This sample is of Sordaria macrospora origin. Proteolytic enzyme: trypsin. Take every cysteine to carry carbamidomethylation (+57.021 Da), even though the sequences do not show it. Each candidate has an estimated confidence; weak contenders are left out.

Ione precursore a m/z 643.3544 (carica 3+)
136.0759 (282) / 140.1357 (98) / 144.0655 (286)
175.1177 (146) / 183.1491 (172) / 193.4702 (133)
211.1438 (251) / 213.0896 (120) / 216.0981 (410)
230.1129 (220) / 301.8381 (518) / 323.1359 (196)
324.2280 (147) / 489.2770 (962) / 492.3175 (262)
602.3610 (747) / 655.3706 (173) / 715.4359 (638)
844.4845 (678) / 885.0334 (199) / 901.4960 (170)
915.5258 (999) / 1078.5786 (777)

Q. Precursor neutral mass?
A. 1927.041 Da, found by subtracting 1.00728 from the m/z and multiplying the difference by 3.

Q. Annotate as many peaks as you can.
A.
mz,ion
915.5258,y8
489.2770,y4
1078.5786,y9
602.3610,y5
844.4845,y7
715.4359,y6
216.0981,int SQ
144.0655,b1
136.0759,imm(Y)
492.3175,int PAPLL
211.1438,int PL
183.1491,int PL-CO
324.2280,int PLL
175.1177,y1
213.0896,b2-H2O

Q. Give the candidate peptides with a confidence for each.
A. (+42.01)-TSQPAPLLYAELLSNIR
Probability correct: 0.99